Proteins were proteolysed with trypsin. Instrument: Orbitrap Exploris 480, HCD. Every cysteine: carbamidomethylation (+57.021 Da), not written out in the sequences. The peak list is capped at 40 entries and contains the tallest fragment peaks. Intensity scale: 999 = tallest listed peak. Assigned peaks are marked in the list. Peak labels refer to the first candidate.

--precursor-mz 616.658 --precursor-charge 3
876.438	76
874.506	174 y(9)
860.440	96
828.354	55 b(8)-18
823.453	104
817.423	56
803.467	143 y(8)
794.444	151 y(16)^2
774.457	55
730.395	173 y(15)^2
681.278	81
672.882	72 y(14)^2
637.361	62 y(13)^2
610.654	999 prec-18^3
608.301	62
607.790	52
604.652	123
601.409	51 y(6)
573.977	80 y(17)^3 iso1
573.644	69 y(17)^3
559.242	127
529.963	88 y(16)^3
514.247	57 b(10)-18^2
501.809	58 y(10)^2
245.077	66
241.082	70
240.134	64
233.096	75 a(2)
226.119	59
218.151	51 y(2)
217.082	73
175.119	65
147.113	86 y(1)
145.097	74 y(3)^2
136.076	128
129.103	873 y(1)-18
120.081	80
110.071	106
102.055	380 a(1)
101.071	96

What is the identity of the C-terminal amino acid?
The residue is lysine (K).

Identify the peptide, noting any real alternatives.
{"EMKDAAAEKASDIAKAAK": "99%"}